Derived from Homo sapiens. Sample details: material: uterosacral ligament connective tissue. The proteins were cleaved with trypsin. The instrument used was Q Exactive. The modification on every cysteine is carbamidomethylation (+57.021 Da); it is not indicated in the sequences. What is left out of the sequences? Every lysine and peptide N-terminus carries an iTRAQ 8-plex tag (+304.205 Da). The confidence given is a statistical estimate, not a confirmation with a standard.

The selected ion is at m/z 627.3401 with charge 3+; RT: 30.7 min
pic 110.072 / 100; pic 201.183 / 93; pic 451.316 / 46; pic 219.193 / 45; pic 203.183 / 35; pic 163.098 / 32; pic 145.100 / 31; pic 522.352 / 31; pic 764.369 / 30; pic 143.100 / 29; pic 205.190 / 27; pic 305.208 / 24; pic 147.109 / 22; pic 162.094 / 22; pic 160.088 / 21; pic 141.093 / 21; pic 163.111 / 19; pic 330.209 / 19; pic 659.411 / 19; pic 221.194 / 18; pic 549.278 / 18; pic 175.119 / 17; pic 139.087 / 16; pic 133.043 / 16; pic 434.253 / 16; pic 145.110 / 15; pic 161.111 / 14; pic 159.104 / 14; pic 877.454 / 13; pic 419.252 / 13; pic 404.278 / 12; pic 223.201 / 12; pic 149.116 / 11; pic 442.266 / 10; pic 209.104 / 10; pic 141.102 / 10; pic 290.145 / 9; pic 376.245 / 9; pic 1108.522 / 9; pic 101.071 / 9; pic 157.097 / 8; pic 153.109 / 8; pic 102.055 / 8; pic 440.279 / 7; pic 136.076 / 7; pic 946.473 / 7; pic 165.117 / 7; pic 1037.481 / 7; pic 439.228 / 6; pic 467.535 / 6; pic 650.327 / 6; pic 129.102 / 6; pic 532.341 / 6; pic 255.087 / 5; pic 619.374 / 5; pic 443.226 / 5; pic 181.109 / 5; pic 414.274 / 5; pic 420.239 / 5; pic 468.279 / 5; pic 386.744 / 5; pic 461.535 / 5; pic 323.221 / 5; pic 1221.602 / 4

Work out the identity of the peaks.
y1 451.32 | y2 522.35 | y3 659.41 | y3++ 330.21 | b1 434.25 | b2 549.28 | b3 650.33 | b4 764.37 | b5 877.45 | b6 1037.48 | b7 1108.52 | b8 1221.60 | E immonium 102.06 | H immonium 110.07 | C(cam) immonium 133.04 | cleaved tag 305.21

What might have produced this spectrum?
EDTNLCAIHAK [secure]

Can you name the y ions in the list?
y1, y2 and y3.

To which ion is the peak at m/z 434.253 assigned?
The signal at m/z 434.253 is annotated b1: the first residue (E), charge 1+.

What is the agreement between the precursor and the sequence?
Expected m/z 627.3434; deviation -5.2 ppm.

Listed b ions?
b1, b2, b3, b4, b5, b6, b7 and b8.